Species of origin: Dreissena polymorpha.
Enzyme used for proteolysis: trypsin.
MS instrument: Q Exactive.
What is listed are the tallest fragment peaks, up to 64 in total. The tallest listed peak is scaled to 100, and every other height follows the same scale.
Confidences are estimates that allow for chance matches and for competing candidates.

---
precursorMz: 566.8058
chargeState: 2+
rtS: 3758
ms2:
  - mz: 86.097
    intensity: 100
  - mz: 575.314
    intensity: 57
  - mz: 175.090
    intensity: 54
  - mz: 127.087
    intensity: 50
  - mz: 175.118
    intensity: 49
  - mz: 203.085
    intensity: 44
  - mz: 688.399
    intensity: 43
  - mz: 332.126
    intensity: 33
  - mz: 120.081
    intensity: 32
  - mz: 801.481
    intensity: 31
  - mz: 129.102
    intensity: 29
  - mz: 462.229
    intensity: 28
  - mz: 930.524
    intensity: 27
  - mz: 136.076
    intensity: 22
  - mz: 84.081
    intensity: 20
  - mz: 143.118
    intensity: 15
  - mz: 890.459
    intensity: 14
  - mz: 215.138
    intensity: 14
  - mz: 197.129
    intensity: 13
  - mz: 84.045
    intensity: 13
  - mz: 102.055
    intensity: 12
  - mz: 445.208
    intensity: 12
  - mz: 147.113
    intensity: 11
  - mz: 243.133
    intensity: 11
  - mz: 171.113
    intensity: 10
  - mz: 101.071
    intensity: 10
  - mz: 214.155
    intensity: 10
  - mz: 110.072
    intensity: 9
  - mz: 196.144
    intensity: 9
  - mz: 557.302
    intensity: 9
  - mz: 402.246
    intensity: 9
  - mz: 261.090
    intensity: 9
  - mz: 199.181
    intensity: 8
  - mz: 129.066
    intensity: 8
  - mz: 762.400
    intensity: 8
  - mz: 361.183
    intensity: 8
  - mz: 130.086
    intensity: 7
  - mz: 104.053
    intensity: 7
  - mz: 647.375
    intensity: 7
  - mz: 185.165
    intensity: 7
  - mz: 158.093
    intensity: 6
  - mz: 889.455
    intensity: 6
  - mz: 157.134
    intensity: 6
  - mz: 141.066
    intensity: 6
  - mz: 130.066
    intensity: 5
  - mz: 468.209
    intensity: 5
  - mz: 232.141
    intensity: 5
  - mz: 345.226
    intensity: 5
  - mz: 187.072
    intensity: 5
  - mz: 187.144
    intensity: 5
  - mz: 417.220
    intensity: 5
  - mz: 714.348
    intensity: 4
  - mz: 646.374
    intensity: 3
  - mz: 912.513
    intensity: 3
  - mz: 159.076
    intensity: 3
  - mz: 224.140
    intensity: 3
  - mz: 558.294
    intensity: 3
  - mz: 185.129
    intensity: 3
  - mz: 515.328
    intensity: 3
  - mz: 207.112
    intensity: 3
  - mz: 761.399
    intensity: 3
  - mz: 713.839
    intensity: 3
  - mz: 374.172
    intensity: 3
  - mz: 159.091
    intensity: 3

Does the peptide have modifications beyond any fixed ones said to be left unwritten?
No.

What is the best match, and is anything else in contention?
- AMELILTADR: high

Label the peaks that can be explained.
imm L/I (86.10), y5 (575.31), a2 (175.09), y1 (175.12), b2 (203.09), y6 (688.40), b3 (332.13), y7 (801.48), y4 (462.23), y8 (930.52), int. LT (215.14), int. LT-H2O (197.13), imm E-H2O (84.05), imm E (102.06), b4 (445.21), int. EL (243.13), y5-H2O (557.30), int. ME (261.09), y3 (361.18), imm M (104.05), y1-NH3 (158.09), int. AD (187.07), int. LT-CO (187.14), y8-H2O (912.51), int. AD-CO (159.08), b5 (558.29), int. MEL (374.17)

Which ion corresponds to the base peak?
The ion at m/z 86.097 is imm L/I, corresponding to the immonium ion of leucine or isoleucine.